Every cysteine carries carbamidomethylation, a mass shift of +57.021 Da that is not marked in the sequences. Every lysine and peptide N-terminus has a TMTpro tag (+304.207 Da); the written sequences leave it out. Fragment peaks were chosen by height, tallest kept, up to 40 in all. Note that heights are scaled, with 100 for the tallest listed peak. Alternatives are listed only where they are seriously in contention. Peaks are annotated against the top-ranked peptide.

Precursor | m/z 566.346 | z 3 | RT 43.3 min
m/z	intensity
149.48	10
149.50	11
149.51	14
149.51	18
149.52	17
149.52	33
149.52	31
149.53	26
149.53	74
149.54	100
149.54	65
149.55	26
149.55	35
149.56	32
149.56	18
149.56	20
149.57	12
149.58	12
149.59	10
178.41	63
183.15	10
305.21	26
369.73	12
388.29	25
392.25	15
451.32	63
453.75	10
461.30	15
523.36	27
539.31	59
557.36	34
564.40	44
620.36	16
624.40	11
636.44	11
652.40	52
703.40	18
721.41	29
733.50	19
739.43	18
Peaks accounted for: y1 451.32, y2 564.40, b1 392.25, b2 539.31, b3 652.40, b4 721.41, a3 624.40, whole tag 305.21
Matches:
- SFLS(-18.01)QGQVLK 0.75
- none of these 0.25

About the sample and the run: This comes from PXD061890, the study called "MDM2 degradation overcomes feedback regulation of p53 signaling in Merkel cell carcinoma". Source species: Homo sapiens. Digestion: trypsin. Instrument used: Orbitrap Fusion Lumos. Fragmentation used: HCD.